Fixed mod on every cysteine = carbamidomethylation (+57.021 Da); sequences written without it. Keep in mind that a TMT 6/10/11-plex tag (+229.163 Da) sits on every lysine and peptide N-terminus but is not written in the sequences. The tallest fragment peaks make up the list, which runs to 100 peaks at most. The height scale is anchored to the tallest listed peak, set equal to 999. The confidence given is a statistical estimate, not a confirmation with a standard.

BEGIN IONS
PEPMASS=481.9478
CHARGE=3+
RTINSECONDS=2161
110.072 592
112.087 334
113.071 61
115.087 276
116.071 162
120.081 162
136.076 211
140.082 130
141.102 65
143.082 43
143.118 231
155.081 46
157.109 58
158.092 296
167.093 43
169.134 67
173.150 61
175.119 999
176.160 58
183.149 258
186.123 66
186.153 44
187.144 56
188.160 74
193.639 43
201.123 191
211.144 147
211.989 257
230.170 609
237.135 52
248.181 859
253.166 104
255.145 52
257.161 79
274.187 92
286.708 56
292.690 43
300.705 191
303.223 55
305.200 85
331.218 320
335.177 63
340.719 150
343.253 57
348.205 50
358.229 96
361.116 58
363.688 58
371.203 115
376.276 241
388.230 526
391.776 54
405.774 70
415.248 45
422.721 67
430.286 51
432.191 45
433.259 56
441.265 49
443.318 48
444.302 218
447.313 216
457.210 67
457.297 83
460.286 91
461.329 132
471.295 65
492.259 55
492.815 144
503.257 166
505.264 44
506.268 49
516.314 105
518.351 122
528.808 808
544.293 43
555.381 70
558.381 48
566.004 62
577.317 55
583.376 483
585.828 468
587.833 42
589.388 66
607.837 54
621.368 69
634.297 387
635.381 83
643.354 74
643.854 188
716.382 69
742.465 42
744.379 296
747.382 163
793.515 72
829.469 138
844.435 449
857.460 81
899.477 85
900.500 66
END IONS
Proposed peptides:
1. TLRPLMDNVR [secure]
Chemical formula: C59[13C]4H111N18[15N]O17S | Calculated monoisotopic mass: 1442.8231 Da | Intensity explained: 51% | Bonds covered: 9 of 9 | Neutral mass: 1442.822 Da
Labelled peaks: 175.119 is y1, 274.187 is y2, 388.230 is y3, 503.257 is y4, 634.297 is y5, 747.382 is y6, 844.435 is y7, 422.721 is y7^2, 331.218 is b1, 444.302 is b2, 300.705 is b3^2, 405.774 is b5^2, 471.295 is b6^2, 528.808 is b7^2, 585.828 is b8^2, 157.109 is y1-H2O, 158.092 is y1-NH3, 257.161 is y2-NH3, 371.203 is y3-NH3, 492.259 is y8-NH3^2, 583.376 is b3-NH3, 340.719 is b4-NH3^2, 793.515 is b5-NH3, 577.317 is b8-NH3^2, 303.223 is a1, 183.149 is int(PL-CO), 211.144 is int(PL), 361.116 is int(MDN), 457.210 is int(PLMD), 112.087 is imm R-NH3, 230.170 is tag ion

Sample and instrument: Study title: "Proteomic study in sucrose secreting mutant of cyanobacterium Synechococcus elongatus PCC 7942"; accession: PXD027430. Source species: Synechococcus elongatus PCC 7942 = FACHB-805. Sample conditions: strain: PCC 7942. The digesting enzyme was trypsin. Recorded on Q Exactive HF.